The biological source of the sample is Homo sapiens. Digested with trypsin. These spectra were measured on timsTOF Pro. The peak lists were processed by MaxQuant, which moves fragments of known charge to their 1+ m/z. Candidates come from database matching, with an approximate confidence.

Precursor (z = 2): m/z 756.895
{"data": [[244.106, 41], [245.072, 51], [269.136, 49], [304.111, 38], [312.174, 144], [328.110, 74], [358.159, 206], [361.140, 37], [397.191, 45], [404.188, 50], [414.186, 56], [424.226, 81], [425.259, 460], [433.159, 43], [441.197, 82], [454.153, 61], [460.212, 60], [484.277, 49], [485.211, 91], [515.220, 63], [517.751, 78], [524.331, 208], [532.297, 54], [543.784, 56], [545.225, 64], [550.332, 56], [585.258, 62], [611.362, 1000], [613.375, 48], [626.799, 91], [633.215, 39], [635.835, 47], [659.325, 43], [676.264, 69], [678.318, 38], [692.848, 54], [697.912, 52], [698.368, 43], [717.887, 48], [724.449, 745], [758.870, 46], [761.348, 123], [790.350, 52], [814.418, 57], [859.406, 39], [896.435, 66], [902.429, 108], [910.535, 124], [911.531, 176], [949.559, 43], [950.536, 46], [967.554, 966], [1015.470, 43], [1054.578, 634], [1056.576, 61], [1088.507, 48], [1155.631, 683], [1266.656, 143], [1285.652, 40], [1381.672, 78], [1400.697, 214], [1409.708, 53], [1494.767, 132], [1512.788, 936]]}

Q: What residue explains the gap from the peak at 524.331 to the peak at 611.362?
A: gap=87.031; residue=serine (S); residue mass=87.032

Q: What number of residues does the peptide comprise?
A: 13 residues.

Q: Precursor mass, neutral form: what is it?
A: The value is 1511.775 Da, the product of (m/z − 1.00728) and 2.

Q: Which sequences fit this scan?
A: LDETSGWLSVLHR [high, 99%]

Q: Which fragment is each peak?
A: y2+ = 312.174 | y3+ = 425.259 | y4+ = 524.331 | y5+ = 611.362 | y6+ = 724.449 | y7+ = 910.535 | y8+ = 967.554 | y8++ = 484.277 | y9+ = 1054.578 | y10+ = 1155.631 | b3+ = 358.159 | b8+ = 902.429 | b10+ = 1088.507 | y8-NH3+ = 950.536 | y11-H2O+ = 1266.656 | y12-H2O+ = 1381.672 | b4-H2O+ = 441.197 | b6-H2O+ = 585.258 | precursor+ = 1512.788 | internal DETS = 433.159